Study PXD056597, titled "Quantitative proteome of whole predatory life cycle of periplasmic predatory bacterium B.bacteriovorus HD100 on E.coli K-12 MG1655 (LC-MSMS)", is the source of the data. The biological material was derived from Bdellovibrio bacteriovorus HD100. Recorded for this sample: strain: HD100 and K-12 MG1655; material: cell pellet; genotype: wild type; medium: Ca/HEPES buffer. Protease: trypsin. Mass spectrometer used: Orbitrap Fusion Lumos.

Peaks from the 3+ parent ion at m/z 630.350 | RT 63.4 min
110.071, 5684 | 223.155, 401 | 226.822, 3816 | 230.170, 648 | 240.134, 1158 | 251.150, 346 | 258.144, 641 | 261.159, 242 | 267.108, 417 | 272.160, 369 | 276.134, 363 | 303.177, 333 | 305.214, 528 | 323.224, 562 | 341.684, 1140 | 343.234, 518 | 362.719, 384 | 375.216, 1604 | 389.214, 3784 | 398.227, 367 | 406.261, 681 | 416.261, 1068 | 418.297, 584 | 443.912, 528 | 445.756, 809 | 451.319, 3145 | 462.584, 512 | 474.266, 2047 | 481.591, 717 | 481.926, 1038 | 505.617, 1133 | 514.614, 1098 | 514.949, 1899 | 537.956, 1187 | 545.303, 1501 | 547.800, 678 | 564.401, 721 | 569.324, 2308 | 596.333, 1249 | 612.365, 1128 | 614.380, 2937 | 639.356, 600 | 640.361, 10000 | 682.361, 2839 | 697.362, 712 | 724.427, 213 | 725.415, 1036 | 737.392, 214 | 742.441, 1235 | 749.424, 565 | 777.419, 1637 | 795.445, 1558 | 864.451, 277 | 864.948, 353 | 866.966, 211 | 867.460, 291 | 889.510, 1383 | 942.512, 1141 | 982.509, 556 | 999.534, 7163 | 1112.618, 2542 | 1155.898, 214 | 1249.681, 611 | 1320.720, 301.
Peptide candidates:
#1 [TMTpro]-TYAHIGFLHELQR, confident
Modifications: a TMTpro tag on the N-terminus | Chemical formula: C81[13C]7H134N22[15N]2O22 | Calculated mass: 1888.0280 Da | Matched intensity: 61% | Organism: Bdellovibrio bacteriovorus | Observed mass: 1888.028 Da | Stretches of unproven order: Q12-R13
Peaks accounted for: 110.07 H immonium | 223.16 int HI-CO | 251.15 int HI | 261.16 int FL | 267.11 int HE | 303.18 y(2)+ | 305.21 whole tag | 341.68 y(5)++ | 389.21 b(4)++ | 398.23 y(6)++ | 406.26 b(1)+ | 416.26 y(3)+ | 445.76 b(5)++ | 474.27 b(6)++ | 545.30 y(4)+ | 547.80 b(7)++ | 569.32 b(2)+ | 612.37 a(3)+ | 640.36 b(3)+ | 682.36 y(5)+ | 737.39 b(10)++ | 749.42 a(4)+ | 777.42 b(4)+ | 795.45 y(6)+ | 942.51 y(7)+ | 982.51 y(8)-NH3+ | 999.53 y(8)+ | 1112.62 y(9)+ | 1249.68 y(10)+ | 1320.72 y(11)+